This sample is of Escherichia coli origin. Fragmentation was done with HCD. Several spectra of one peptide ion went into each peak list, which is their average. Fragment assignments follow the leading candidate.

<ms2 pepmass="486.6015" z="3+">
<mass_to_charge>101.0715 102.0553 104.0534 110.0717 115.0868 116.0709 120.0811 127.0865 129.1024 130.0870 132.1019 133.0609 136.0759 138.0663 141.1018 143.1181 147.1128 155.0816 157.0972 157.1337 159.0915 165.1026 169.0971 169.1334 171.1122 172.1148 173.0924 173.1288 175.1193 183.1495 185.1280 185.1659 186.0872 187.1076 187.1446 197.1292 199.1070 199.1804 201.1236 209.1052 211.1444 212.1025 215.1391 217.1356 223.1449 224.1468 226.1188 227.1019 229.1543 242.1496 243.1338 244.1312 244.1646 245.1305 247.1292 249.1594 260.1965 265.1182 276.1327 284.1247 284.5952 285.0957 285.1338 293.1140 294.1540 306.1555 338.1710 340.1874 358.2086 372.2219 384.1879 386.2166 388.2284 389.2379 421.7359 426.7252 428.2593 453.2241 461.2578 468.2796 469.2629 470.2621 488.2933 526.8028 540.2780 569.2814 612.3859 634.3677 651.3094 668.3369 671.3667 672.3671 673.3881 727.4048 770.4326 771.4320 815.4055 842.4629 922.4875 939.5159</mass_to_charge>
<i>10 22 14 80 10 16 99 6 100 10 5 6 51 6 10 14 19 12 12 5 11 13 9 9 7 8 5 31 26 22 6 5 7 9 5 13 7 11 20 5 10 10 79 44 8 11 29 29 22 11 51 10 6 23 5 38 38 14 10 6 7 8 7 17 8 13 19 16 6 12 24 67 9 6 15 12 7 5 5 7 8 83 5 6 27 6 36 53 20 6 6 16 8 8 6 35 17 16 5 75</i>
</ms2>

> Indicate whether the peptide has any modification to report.
No modification to report.

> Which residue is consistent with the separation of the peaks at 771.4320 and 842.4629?
Taking the difference yields 71.0309, in agreement with alanine (A), residue mass 71.0371.

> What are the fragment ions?
175.12 is y1; 388.23 is y3; 634.37 is y5; 771.43 is y6; 386.22 is y6^2+; 842.46 is y7; 421.74 is y7^2+; 939.52 is y8; 470.26 is y8^2+; 526.80 is y9^2+; 243.13 is b2; 922.49 is y8-NH3; 215.14 is a2; 306.16 is int. PAH; 453.22 is int. PAHF; 102.06 is E immonium; 110.07 is H immonium; 120.08 is F immonium; 136.08 is Y immonium

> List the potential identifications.
LEYIPAHFVVNR (confidence 99%)

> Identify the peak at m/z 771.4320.
Identity of m/z 771.4320: y6 - the last 6 residues (HFVVNR), charge 1+.

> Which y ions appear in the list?
y1, y3, y5, y6, y7, y8 and y9.